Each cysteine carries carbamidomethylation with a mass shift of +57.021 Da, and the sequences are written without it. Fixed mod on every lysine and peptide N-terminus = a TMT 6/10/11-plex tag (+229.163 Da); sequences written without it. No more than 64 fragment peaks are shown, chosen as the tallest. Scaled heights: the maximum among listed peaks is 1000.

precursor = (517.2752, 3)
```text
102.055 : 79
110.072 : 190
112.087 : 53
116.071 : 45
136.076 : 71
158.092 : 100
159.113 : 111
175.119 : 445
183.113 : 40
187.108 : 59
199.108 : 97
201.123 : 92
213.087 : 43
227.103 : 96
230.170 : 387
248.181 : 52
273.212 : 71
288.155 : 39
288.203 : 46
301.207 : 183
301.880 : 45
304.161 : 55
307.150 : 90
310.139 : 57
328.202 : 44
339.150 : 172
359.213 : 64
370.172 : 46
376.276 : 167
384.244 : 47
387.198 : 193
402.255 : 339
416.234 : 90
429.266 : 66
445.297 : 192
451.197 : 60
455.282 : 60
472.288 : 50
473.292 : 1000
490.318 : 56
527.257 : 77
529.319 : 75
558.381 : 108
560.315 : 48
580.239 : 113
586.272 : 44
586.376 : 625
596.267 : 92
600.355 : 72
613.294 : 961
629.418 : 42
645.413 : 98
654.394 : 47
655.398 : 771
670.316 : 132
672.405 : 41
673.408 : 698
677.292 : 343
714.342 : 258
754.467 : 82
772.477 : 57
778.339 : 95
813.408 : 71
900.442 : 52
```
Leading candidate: ATALSVTPEM[Oxidation]ER (99%)
Mods: oxidation on M10; Molecular formula: C62[13C]4H113N16[15N]O23S; Calculated monoisotopic mass: 1548.8020 Da; Precursor mass error: +1.1 ppm; Explained intensity: 82%; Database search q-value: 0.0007; Neutral mass: 1548.804 Da; Stretches of unproven order: none
Annotation:
102.06  imm(E)
112.09  imm(R-NH3)
158.09  y1-NH3
159.11  SV-CO internal
175.12  y1
183.11  LS-H2O internal
187.11  SV internal
199.11  TP internal
201.12  LS internal
227.10  PE internal
230.17  whole tag
273.21  a1
288.16  SVT internal
301.21  b1
304.16  y2
307.15  y5-CH4SO++
339.15  y5++
384.24  b2-H2O
387.20  y3-CH4SO
402.26  b2
445.30  a3
451.20  y3
455.28  b3-H2O
473.29  b3
558.38  a4
580.24  y4
586.38  b4
613.29  y5-CH4SO
645.41  a5
655.40  b5-H2O
673.41  b5
677.29  y5
714.34  y6-CH4SO
754.47  b6-H2O
772.48  b6
778.34  y6
813.41  y7-CH4SO
900.44  y8-CH4SO

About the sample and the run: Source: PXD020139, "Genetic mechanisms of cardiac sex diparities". Sample species: Mus musculus. Sample details: material: heart; mixed conditions: sexes and strains or genotypes in one TMT set; fraction: 3. Proteins were subjected to digestion with trypsin. Recorded with HCD fragmentation (instrument: Q Exactive HF).